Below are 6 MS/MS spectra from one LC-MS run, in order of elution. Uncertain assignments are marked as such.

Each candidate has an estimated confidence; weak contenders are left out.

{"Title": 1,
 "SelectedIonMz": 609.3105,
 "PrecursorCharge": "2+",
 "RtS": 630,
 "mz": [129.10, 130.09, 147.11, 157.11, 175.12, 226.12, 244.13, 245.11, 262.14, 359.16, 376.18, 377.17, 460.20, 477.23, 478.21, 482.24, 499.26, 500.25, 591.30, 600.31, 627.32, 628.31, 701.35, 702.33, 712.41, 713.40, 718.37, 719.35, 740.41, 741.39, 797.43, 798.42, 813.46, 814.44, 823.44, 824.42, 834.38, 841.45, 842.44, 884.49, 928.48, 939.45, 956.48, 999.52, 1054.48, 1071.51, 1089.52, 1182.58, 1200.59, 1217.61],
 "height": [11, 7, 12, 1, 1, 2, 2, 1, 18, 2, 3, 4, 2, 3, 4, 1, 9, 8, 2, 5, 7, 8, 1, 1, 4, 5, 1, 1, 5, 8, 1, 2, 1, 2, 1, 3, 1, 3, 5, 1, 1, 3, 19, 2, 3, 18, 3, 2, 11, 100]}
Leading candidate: RQVDQLTN(deam)DK
Match probability: 0.99
Other possibilities: none close
Backbone bonds with an ion: 7 of 9
Measured neutral mass: 1216.606 Da
Peaks accounted for: 129.10 is y1-H2O; 130.09 is y1-NH3; 147.11 is y1; 244.13 is y2-H2O; 245.11 is y2-NH3; 262.14 is y2; 359.16 is y3-H2O; 377.17 is y3; 460.20 is y4-H2O; 478.21 is y4; 482.24 is b4-NH3; 499.26 is b4; 591.30 is y5; 600.31 is precursor-H2O^2; 627.32 is b5; 701.35 is y6-H2O; 702.33 is y6-NH3; 712.41 is a6; 719.35 is y6; 740.41 is b6; 813.46 is a7; 823.44 is b7-H2O; 824.42 is b7-NH3; 834.38 is y7; 841.45 is b7; 928.48 is a8; 939.45 is b8-NH3; 956.48 is b8; 1054.48 is b9-NH3; 1071.51 is b9; 1217.61 is precursor

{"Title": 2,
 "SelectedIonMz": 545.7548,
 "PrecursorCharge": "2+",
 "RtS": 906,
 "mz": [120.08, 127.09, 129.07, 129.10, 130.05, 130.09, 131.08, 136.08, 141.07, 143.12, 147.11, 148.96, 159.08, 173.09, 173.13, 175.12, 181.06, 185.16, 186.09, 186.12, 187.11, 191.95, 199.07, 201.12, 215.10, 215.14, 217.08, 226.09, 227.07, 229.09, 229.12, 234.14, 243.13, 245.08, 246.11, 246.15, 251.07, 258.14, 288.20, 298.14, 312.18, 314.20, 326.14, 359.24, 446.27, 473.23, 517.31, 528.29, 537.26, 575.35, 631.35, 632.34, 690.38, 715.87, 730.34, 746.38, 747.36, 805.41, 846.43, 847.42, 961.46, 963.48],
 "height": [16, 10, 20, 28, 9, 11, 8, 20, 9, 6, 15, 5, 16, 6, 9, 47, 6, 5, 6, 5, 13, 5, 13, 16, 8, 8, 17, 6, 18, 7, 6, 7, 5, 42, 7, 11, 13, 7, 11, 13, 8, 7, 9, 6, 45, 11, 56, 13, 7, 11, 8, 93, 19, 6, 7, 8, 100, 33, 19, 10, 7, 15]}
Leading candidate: Q(deam)DVDN(deam)ASLAR
Match probability: 0.99
Other possibilities: none close
Backbone bonds with an ion: 9 of 9
Measured neutral mass: 1089.495 Da
Peaks accounted for: 131.08 is int(AS-CO); 141.07 is int(AS-H2O); 159.08 is int(AS); 173.13 is int(SL-CO); 175.12 is y1; 187.11 is int(DV-CO); 201.12 is int(SL); 215.10 is int(DV); 217.08 is a2; 227.07 is b2-H2O; 245.08 is b2; 246.15 is y2; 326.14 is b3-H2O; 359.24 is y3; 446.27 is y4; 517.31 is y5; 632.34 is y6; 730.34 is y7-NH3; 747.36 is y7; 846.43 is y8; 961.46 is y9

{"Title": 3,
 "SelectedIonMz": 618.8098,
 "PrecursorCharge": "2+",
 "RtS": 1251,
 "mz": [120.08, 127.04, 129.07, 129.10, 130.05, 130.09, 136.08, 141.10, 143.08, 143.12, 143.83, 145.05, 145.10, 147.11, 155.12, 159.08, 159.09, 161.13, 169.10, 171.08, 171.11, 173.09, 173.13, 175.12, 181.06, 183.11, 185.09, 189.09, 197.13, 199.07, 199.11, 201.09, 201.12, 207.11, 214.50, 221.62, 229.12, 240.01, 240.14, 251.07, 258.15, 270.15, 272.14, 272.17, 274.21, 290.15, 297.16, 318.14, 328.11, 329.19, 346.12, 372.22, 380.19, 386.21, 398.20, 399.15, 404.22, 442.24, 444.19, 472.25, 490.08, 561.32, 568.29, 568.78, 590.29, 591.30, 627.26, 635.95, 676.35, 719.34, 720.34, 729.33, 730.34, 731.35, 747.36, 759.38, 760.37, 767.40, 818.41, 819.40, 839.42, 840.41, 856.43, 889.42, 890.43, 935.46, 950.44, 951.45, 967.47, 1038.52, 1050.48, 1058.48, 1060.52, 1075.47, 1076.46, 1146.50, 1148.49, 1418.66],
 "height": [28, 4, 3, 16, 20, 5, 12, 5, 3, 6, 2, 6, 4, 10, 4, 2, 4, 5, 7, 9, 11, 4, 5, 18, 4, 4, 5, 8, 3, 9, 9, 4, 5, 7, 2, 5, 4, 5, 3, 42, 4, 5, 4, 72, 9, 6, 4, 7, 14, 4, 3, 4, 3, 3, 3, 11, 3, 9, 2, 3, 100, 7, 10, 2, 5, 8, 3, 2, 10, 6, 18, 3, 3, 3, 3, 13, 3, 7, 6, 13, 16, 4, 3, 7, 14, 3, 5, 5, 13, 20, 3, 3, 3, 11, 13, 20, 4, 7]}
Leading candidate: TPAQYDASELK(me)
Match probability: 0.35
Other possibilities: TPAQYDASE(me)LK (0.30)
Measured neutral mass: 1235.605 Da
Peaks accounted for (top candidate): 136.08 is immonium Y; 143.12 is y1-H2O; 161.13 is y1; 171.11 is a2; 199.11 is b2; 270.15 is b3; 274.21 is y2; 380.19 is b4-H2O; 398.20 is b4; 561.32 is y5; 568.29 is y10^2; 676.35 is y6; 839.42 is y7; 950.44 is y8-NH3; 951.45 is y8-NH3+i; 967.47 is y8; 1038.52 is y9; 1058.48 is b10-H2O

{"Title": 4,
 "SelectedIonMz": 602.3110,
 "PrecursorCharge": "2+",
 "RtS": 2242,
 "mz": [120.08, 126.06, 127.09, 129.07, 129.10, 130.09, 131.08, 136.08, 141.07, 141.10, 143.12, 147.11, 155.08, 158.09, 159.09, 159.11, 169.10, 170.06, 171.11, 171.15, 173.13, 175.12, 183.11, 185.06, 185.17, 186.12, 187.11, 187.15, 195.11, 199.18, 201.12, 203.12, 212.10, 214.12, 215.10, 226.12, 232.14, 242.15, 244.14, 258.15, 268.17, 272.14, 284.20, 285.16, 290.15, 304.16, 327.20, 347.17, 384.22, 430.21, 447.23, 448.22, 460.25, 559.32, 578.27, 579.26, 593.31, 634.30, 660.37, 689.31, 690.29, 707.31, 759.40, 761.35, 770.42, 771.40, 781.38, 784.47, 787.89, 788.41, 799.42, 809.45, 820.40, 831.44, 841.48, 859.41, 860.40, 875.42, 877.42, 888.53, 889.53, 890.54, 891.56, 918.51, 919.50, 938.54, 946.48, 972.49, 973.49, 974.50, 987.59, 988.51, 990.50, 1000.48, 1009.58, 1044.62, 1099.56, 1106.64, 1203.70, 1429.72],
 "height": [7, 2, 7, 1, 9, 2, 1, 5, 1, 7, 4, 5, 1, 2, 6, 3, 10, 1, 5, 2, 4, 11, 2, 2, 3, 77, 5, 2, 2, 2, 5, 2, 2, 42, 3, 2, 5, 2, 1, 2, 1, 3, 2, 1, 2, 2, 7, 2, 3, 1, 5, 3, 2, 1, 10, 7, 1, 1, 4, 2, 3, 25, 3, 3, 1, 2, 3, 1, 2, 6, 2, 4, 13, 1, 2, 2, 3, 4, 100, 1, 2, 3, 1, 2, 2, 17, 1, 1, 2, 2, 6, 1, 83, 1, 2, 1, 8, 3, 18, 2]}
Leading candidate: NVIGLQ(deam)MGTNR
Match probability: 0.75
Other possibilities: NVIGLQMGTN(deam)R (0.25)
Measured neutral mass: 1202.607 Da
Peaks accounted for (top candidate): 143.12 is int(IG-CO); 158.09 is y1-NH3; 171.11 is int(IG); 175.12 is y1; 186.12 is a2; 214.12 is b2; 272.14 is y2-NH3; 284.20 is int(IGL); 327.20 is b3; 384.22 is b4; 430.21 is y4-NH3; 447.23 is y4; 578.27 is y5; 689.31 is y6-H2O; 690.29 is y6-NH3; 707.31 is y6; 820.40 is y7; 859.41 is y8-H2O; 877.42 is y8; 972.49 is y9-H2O; 990.50 is y9

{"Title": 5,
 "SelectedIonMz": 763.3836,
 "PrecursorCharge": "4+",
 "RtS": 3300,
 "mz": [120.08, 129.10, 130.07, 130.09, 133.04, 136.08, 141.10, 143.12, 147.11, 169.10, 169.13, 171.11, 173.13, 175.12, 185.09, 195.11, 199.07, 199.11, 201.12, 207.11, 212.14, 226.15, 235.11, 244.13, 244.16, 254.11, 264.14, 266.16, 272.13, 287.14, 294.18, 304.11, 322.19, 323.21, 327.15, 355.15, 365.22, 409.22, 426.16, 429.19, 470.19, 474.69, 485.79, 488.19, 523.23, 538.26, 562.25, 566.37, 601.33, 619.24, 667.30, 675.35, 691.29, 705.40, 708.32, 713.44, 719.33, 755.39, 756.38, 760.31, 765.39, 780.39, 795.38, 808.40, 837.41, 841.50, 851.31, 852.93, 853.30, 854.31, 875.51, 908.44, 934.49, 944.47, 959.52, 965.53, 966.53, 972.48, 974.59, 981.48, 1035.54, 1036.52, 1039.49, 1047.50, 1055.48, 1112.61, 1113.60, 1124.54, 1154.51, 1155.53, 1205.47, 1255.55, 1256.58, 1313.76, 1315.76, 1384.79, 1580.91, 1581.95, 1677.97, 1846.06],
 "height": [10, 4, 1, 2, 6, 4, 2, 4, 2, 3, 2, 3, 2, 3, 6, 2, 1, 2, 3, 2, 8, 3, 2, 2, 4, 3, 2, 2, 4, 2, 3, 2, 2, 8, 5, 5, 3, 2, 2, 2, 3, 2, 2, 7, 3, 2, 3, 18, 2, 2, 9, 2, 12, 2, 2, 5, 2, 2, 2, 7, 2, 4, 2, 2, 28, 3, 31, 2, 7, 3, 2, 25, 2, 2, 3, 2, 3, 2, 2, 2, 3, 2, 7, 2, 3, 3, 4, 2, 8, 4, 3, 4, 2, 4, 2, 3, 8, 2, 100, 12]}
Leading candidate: KC(pam)C(cam)VEC(cam)PPC(cam)PAPPVAGPSVFLFPPKPK
Match probability: 0.70
Other possibilities: none close
Measured neutral mass: 3049.505 Da
Peaks accounted for: 120.08 is immonium F; 129.10 is y1-H2O; 130.09 is y1-NH3; 133.04 is immonium C(cam); 141.10 is int(PA-CO); 143.12 is int(VA-CO); 147.11 is y1; 169.10 is int(PA); 171.11 is int(VA); 185.09 is int(PS); 195.11 is int(PP); 226.15 is y2-H2O; 244.16 is y2; 294.18 is int(PPV); 323.21 is int(PPK); 365.22 is int(APPV); 426.16 is b6^2; 474.69 is b7^2; 562.25 is b4; 566.37 is y5; 691.29 is b5; 713.44 is y6; 851.31 is b6; 1039.49 is b19^2; 1205.47 is b9; 1313.76 is y12; 1384.79 is y13; 1580.91 is y15; 1677.97 is y16; 1846.06 is y18

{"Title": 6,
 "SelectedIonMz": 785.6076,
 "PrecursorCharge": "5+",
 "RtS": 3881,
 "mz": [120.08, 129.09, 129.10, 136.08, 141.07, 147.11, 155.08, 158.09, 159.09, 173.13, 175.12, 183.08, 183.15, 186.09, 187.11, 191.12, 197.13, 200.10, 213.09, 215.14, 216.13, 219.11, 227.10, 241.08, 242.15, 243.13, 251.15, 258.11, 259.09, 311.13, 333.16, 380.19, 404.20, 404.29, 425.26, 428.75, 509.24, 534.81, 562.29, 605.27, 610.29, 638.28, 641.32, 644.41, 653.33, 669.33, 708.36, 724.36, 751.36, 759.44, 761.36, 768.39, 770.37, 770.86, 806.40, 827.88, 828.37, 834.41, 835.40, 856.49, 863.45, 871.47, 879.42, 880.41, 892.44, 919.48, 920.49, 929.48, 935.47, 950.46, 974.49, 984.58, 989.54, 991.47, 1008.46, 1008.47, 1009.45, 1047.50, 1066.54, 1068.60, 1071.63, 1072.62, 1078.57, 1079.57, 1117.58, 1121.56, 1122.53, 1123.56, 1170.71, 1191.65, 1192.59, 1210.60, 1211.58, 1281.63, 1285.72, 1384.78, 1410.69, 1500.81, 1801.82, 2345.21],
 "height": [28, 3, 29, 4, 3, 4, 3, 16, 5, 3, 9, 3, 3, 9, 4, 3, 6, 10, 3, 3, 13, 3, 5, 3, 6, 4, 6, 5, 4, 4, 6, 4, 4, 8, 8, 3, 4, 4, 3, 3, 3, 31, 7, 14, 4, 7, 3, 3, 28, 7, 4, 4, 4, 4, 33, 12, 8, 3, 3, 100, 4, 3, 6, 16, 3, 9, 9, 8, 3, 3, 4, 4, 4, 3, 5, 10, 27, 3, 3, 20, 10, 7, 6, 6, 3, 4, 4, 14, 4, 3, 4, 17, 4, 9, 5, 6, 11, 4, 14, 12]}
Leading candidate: LHEEEIQELQAQIQEQHVQ(deam)IDVDVSKPDLTAALR
Match probability: 0.35
Other possibilities: LHEEEIQELQAQIQEQHVQIDVDVSKPDLTAALR selected as M+1 (0.20); LHEEEIQELQAQ(deam)IQEQHVQIDVDVSKPDLTAALR (0.10); LHEEEIQELQAQIQ(deam)EQHVQIDVDVSKPDLTAALR (0.10)
Measured neutral mass: 3923.002 Da
Peaks accounted for (top candidate): 158.09 is y1-NH3; 175.12 is y1; 251.15 is b2; 380.19 is b3; 428.75 is y8^2; 509.24 is b4; 610.29 is a5; 638.28 is b5; 644.41 is y6; 751.36 is b6; 759.44 is y7; 856.49 is y8; 871.47 is y16^2; 879.42 is b7; 984.58 is y9; 989.54 is y18^2; 1008.47 is b8; 1071.63 is y10; 1121.56 is b9; 1170.71 is y11; 1285.72 is y12; 1384.78 is y13; 2345.21 is y21-H2O

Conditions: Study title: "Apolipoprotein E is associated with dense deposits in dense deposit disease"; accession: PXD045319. The sample comes from Homo sapiens. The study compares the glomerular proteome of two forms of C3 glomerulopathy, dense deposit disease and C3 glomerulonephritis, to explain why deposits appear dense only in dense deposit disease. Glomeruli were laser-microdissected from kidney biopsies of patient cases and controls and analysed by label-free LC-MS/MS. Recorded for this sample: material: laser-microdissected glomeruli (FFPE kidney biopsy). The enzyme used for digestion was trypsin.